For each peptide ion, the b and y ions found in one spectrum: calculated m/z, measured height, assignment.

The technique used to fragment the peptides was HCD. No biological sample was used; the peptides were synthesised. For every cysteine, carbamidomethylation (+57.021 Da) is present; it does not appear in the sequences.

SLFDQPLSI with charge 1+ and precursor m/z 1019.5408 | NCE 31
201.123 45 b2+
219.134 21 y2+
332.218 9 y3+
348.192 18 b3+
429.271 100 y4+
463.219 25 b4+
557.329 3 y5+
591.277 18 b5+
688.330 7 b6+
801.414 5 b7+
888.446 3 b8+

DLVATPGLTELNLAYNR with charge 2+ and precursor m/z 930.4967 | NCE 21
175.119 2 y1+
229.118 16 b2+
289.162 5 y2+
328.187 30 b3+
399.224 29 b4+
452.225 10 y3+
500.271 60 b5+
523.262 9 y4+
636.346 3 y5+
654.346 1 b7+
680.865 70 y12++
731.388 26 y13++
750.389 6 y6+
766.907 9 y14++
767.430 13 b8+
816.441 6 y15++
863.473 5 y7+
868.477 2 b9+
992.516 5 y8+
997.520 1 b10+
1093.564 15 y9+
1110.604 1 b11+
1206.648 3 y10+
1263.669 5 y11+
1337.731 2 b13+
1360.722 100 y12+
1408.768 2 b14+
1461.770 12 y13+
1532.807 9 y14+

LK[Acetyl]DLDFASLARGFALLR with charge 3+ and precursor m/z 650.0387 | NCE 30
175.119 3 y1+
284.197 17 b2+
399.224 11 b3+
552.338 3 y10++
587.856 6 y11++
627.335 2 b5+
661.391 18 y12++
718.904 18 y13++
775.446 21 y14++
832.960 100 y15++
918.012 18 y16++

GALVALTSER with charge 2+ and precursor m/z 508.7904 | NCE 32
129.066 3 b2+
175.119 7 y1+
242.150 56 b3+
304.162 2 y2+
341.218 7 b4+
391.194 9 y3+
412.255 5 b5+
492.241 25 y4+
605.325 36 y5+
676.362 100 y6+
775.431 34 y7+
888.515 3 y8+

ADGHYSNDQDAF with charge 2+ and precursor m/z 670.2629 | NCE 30
166.086 100 y1+
187.071 35 b2+
237.123 44 y2+
244.093 27 b3+
381.152 21 b4+
430.662 66 b8++
494.691 12 b9++
544.215 39 b5+
552.205 92 b10++
631.247 16 b6+
745.290 21 b7+
860.317 50 b8+
988.375 18 b9+
1103.402 54 b10+
1174.440 38 b11+

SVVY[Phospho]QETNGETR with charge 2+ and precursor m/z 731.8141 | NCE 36
175.119 40 y1+
187.108 100 b2+
276.167 45 y2+
286.176 7 b3+
462.231 37 y4+
576.274 27 y5+
677.321 50 y6+
806.364 69 y7+
934.422 65 y8+
1177.452 60 y9+
1276.521 22 y10+

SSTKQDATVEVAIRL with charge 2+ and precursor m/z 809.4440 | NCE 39
132.102 14 y1+
288.203 21 y2+
472.324 22 y4+
532.273 26 b5+
571.393 41 y5+
647.299 10 b6+
700.435 25 y6+
718.337 8 b7+
799.504 24 y7+
900.551 52 y8+
971.588 74 y9+
1086.615 100 y10+
1214.674 97 y11+
1342.769 15 y12+

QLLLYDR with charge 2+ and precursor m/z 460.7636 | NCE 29
175.119 31 y1+
242.150 10 b2+
283.650 2 y4++
290.146 13 y2+
340.192 2 y5++
355.234 6 b3+
453.209 84 y3+
566.293 82 y4+
679.377 100 y5+
792.461 10 y6+

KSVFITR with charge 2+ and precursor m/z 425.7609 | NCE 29
175.119 9 y1+
216.134 4 b2+
276.167 4 y2+
315.203 2 b3+
389.251 8 y3+
536.319 30 y4+
635.388 37 y5+
722.420 100 y6+

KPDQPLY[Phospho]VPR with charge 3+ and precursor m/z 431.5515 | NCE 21
175.119 1 y1+
186.124 3 y3++
226.155 2 b2+
235.124 2 b4++
272.172 18 y2+
283.650 20 b5++
307.639 1 y4++
340.192 4 b6++
341.182 1 b3+
364.181 1 y5++
371.240 13 y3+
412.707 41 y6++
461.707 10 b7++
469.241 59 b4+
566.293 12 b5+
582.776 2 y9++
614.270 100 y4+
679.377 7 b6+
727.354 7 y5+
824.407 3 y6+
922.407 4 b7+

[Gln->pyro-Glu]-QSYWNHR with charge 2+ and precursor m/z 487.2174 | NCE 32
175.119 32 y1+
199.071 4 b2+
306.654 25 y4++
312.178 45 y2+
362.135 2 b3+
388.185 21 y5++
426.221 100 y3+
431.701 5 y6++
548.214 11 b4+
612.300 62 y4+
775.363 8 y5+
799.316 2 b6+

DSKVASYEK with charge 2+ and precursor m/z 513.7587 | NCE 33
147.113 37 y1+
203.066 6 b2+
276.155 24 y2+
331.161 10 b3+
412.729 23 y7++
430.230 20 b4+
439.219 17 y3+
456.245 29 y8++
501.267 6 b5+
526.251 30 y4+
588.299 7 b6+
597.288 89 y5+
696.356 100 y6+
751.362 3 b7+
824.451 13 y7+
880.405 2 b8+
911.483 2 y8+